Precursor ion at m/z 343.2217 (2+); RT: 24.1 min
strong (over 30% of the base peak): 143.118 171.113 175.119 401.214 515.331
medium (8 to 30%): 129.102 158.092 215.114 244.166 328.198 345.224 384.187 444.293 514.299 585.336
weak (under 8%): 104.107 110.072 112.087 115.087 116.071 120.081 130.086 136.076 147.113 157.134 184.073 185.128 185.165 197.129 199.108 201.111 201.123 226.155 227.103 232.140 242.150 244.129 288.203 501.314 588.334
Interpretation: AVAVIGR
P(correct): 0.50
Not ruled out: AVAVLGR [0.50]
The I/L forms fit the peaks equally well.
Peak identities for the leading candidate:
  143.118 a(2)
  515.331 y(5)
  171.113 b(2)
  175.119 y(1)
  345.224 y(3)
  444.293 y(4)
  158.092 y(1)-17
  328.198 y(3)-17
  215.114 y(2)-17
  242.150 b(3)
  232.140 y(2)
  112.087 Imm-R-17

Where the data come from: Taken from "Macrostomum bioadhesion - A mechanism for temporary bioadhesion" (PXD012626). Sampled organism(s): Macrostomum lignano. Proteins were digested with trypsin. The measurements used Q Exactive as the mass spectrometer and HCD for fragmentation.